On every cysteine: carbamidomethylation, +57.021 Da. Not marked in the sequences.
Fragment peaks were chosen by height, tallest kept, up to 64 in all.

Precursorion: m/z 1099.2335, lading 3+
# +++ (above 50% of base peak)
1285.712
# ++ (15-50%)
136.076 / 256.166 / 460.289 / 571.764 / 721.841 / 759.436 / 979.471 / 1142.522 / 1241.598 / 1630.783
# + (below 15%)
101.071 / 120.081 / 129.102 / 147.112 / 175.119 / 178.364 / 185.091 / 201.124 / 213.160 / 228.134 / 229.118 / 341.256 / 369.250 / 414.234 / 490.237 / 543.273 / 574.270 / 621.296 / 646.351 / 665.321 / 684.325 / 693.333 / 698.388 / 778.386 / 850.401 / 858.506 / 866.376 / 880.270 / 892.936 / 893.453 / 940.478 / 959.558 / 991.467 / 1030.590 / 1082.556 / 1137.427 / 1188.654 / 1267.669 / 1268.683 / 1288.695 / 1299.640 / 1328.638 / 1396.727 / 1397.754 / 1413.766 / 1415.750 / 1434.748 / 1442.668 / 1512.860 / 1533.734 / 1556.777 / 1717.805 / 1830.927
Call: LHGHEEYIYVSGGIVEVQPGTATVLADTAIR - very high, 99%
Modifications: none | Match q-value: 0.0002 | Protein match: ATP synthase epsilon chain (atpC, Q9KNH6) | Protein's organism: Vibrio cholerae | Observed mass: 3294.679 Da
Ions assigned: Imm-Q (101.07), Imm-Y (136.08), y1 (175.12), TV internal (201.12), IV internal (213.16), VQ internal (228.13), VE internal (229.12), y4 (460.29), b8²⁺ (490.24), b9²⁺ (571.76), b5 (574.27), b10²⁺ (621.30), y6 (646.35), b12-H2O²⁺ (684.33), b12²⁺ (693.33), y14-H2O²⁺ (698.39), b13²⁺ (721.84), y7 (759.44), b14²⁺ (778.39), y8 (858.51), b7 (866.38), y9 (959.56), b8 (979.47), y10 (1030.59), b9 (1142.52), y12 (1188.65), b10 (1241.60), y13-NH3 (1268.68), y13 (1285.71), y25-NH3²⁺ (1288.70), b11 (1328.64), y14-NH3 (1396.73), y14 (1413.77), b13 (1442.67), y15 (1512.86)

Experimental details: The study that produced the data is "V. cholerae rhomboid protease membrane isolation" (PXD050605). The sample was obtained from Vibrio cholerae O1 biovar El Tor str. N16961. Sample details: strain: N16961; material: membrane fraction; fraction: gel band 10. Enzyme used for proteolysis: trypsin. Mass spectrometer used: Orbitrap Fusion Lumos.